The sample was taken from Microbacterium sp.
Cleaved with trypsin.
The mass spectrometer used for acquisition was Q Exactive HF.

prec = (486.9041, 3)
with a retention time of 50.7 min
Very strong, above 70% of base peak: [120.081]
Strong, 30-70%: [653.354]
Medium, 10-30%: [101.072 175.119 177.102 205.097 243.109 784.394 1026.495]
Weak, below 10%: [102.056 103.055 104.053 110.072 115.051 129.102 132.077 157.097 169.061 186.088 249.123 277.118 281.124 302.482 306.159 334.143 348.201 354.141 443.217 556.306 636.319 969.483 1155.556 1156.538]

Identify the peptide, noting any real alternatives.
VGFEGGQMPLHMR (0.99)

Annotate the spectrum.
101.072,immonium Q
102.056,immonium E
104.053,immonium M
110.072,immonium H
115.051,int GG
120.081,immonium F
129.102,a2
157.097,b2
175.119,y1
177.102,int GF-CO
186.088,int GQ
205.097,int GF
243.109,int GGQ
249.123,int FE-CO
277.118,int FE
306.159,y2
348.201,int PLH
443.217,y3
556.306,y4
653.354,y5
784.394,y6
969.483,y8
1026.495,y9